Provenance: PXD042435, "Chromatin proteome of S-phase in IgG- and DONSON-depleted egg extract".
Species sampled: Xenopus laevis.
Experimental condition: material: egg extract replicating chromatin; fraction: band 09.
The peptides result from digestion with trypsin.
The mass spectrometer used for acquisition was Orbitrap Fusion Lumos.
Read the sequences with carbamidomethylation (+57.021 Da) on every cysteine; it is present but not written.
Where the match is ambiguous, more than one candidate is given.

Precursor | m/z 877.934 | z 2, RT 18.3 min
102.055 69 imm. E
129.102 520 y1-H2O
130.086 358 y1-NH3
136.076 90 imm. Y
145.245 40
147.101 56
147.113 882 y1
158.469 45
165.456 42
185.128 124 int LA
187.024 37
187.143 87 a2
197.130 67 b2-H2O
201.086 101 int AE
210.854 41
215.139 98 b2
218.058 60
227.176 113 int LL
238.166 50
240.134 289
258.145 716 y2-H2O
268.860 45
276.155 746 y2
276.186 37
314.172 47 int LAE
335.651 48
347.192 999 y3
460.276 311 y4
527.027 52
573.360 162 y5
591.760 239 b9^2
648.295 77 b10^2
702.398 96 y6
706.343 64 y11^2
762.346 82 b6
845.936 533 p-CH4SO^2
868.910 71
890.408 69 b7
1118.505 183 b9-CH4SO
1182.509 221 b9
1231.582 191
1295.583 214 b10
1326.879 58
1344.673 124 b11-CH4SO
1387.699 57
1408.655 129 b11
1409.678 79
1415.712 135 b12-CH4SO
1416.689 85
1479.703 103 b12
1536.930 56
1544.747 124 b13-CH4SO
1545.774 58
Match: LTEM(+15.99)RDQYELLAEK
Confidence: secure
Could also be: none
Mods: oxidation on M4
Share of listed intensity explained: 84%
Order not fixed by the main ion series: L1-T2, M4-D6